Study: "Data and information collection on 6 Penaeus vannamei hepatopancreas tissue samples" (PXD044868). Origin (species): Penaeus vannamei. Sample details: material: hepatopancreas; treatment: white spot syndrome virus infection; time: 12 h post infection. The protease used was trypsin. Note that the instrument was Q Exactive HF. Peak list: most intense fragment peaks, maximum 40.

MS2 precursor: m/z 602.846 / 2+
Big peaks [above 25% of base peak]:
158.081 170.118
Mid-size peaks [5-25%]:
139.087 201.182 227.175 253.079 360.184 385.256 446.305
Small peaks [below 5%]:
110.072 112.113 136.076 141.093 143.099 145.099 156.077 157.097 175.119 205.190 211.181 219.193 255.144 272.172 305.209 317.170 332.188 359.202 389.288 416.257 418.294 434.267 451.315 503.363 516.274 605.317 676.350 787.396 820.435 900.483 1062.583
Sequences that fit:
1. (itraq8)-ISEADLPR - 0.90
Molecular formula: C45[13C]7H89N14[15N]O17
Backbone bonds with an ion: 4 of 7
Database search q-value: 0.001
Protein match: NAD-dependent protein deacylase (C7M84_025074, A0A423TZC2)
Position in protein: 173-180
Measured neutral mass: 1203.677 Da
Residues the ladder does not order: S2-D5
Peaks accounted for:
y1	175.119
y2-NH3	255.144
y2	272.172
y3	385.256
b1	418.294
y7	787.396
b5	820.435